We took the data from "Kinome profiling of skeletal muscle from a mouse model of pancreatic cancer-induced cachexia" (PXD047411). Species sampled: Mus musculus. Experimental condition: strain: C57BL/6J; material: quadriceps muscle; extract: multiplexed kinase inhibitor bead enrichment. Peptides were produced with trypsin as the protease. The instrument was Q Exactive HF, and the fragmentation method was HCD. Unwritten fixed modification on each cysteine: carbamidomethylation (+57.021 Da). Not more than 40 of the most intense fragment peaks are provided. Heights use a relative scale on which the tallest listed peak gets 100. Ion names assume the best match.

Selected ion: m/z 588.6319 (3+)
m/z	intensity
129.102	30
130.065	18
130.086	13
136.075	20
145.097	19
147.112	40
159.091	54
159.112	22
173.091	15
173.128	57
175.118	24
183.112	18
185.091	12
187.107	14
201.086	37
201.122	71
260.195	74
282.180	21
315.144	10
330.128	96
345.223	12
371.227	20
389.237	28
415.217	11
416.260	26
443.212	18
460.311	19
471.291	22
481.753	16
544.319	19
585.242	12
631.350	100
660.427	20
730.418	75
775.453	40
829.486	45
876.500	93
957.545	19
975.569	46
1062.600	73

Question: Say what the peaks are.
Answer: 631.350 = y6 | 730.418 = y7 | 159.091 = immonium W | 829.486 = y8 | 416.260 = y4 | 175.118 = y1 | 957.545 = y9 | 544.319 = y5 | 345.223 = y3

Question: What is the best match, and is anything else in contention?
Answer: {"ETTSTTWQVVSQAVAR": 0.99}

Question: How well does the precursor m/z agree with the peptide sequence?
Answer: That is an error of -6.3 ppm, since the calculated m/z is 588.6356.

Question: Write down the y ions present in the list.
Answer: y1, y3, y4, y5, y6, y7, y8 and y9.

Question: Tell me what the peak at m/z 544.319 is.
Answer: Peak m/z 544.319 -> y5: the last 5 residues (QAVAR), charge 1+.

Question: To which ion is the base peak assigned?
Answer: m/z 631.350 corresponds to y6, i.e. the last 6 residues (SQAVAR), charge 1+.